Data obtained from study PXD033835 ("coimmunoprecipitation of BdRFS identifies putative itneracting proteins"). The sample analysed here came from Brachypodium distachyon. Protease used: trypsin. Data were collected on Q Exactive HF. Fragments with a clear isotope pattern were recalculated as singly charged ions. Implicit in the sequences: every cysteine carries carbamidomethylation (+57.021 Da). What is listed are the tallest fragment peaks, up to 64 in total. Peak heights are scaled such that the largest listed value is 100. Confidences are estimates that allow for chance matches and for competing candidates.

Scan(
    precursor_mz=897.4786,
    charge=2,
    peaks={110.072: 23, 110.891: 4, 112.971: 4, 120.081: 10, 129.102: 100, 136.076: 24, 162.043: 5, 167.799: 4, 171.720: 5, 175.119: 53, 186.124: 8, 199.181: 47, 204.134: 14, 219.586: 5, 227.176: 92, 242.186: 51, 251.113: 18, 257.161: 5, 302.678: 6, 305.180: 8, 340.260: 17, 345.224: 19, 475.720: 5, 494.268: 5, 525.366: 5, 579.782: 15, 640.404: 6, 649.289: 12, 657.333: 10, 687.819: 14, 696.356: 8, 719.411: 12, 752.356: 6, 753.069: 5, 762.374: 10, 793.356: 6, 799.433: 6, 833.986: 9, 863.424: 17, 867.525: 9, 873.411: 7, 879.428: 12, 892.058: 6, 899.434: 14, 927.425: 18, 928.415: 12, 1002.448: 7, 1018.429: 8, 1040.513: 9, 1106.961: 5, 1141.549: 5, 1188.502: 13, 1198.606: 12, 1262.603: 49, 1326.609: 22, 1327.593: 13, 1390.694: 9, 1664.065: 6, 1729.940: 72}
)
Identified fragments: 129.102: y1-H2O, 186.124: y2-H2O, 199.181: a2, 204.134: y2, 227.176: b2, 305.180: y3, 340.260: b3, 640.404: b6, 863.424: y8-CH4SO, 867.525: b8, 927.425: y8, 1040.513: y9, 1262.603: y12-CH4SO, 1326.609: y12, 1390.694: y13-CH4SO
Candidates, best first:
  ILLKGDNITLM[+15.9949]M[+15.9949]NTGK (prob. 99%)
Modifications: oxidation on M11 and oxidation on M12
Monoisotopic mass: 1792.9427 Da
Mass error: -0.0 ppm
Precursor neutral mass: 1792.943 Da
Stretches of unproven order: G5-D6, T9-N13, G15-K16